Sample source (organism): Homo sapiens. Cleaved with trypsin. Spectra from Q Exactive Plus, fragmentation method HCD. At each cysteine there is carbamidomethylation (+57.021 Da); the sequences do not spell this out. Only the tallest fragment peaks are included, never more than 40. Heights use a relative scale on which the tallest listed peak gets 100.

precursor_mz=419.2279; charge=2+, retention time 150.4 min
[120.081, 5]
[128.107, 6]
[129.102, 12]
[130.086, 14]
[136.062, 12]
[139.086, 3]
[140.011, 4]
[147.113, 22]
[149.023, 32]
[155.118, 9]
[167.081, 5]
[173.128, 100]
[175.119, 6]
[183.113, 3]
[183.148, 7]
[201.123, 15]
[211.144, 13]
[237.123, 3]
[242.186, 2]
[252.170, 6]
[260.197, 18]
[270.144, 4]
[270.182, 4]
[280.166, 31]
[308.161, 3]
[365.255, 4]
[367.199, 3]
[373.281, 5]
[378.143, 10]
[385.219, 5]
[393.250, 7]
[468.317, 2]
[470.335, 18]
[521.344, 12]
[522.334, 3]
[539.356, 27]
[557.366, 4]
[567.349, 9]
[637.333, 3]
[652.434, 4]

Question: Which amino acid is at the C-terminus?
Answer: Lysine [K].

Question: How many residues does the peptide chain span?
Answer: Its length is 7 residues.

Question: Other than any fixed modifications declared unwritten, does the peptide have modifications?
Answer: Yes. Present: phosphorylation on S3.

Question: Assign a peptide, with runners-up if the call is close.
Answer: SLS[Phospho]PLIK [very strong, 99%]

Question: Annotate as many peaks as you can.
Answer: y1-H2O+ = 129.102, y1-NH3+ = 130.086, y1+ = 147.113, a2+ = 173.128, b2-H2O+ = 183.113, internal PL-CO = 183.148, b2+ = 201.123, internal PL = 211.144, y2-H2O+ = 242.186, y2+ = 260.197, b3-H3PO4+ = 270.144, y5-H3PO4++ = 270.182, b4-H3PO4+ = 367.199, y3+ = 373.281, internal LS[Phospho]P = 378.143, y4+ = 470.335, y5-H3PO4+ = 539.356, y5+ = 637.333, y6-H3PO4+ = 652.434